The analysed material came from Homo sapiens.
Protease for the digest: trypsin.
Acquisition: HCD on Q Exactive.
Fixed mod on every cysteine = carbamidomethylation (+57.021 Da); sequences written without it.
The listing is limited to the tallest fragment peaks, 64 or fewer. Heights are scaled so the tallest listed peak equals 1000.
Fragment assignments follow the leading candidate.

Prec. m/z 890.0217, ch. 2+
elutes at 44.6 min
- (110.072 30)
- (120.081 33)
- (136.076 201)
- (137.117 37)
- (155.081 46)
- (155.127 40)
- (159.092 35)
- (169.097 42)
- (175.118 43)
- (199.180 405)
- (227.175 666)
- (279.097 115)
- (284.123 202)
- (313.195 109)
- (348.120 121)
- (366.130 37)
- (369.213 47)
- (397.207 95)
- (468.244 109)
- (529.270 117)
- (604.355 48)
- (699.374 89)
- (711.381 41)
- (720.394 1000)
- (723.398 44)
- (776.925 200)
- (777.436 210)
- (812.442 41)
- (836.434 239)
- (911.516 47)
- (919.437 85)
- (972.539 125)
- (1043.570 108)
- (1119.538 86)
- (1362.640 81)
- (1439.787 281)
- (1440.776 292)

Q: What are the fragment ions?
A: 110.072 -> imm H, 137.117 -> y1-H2O, 155.081 -> internal-PG, 155.127 -> y1, 199.180 -> a2, 227.175 -> b2, 284.123 -> internal-PGE, 313.195 -> y3, 397.207 -> internal-LPGE, 468.244 -> internal-PGELA, 529.270 -> y5, 604.355 -> internal-PGELAK[+8.0142], 699.374 -> y7, 711.381 -> y14-H2O^2+, 720.394 -> y14^2+, 776.925 -> y15^2+, 836.434 -> y8, 972.539 -> y9, 1043.570 -> y10, 1439.787 -> y14

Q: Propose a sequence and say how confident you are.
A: LLLPGELAK[+8.0142]HAVSEGTK[+8.0142]
Confidence in the match: very strong, 99%

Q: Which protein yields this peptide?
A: Histone H2B type 3-B (H2BC26, Q8N257), residues 101 to 117; the same sequence is also encoded elsewhere (other genes: 15).

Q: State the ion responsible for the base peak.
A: m/z 720.394 represents y14^2+, namely the last 14 residues (PGELAKHAVSEGTK), charge 2+.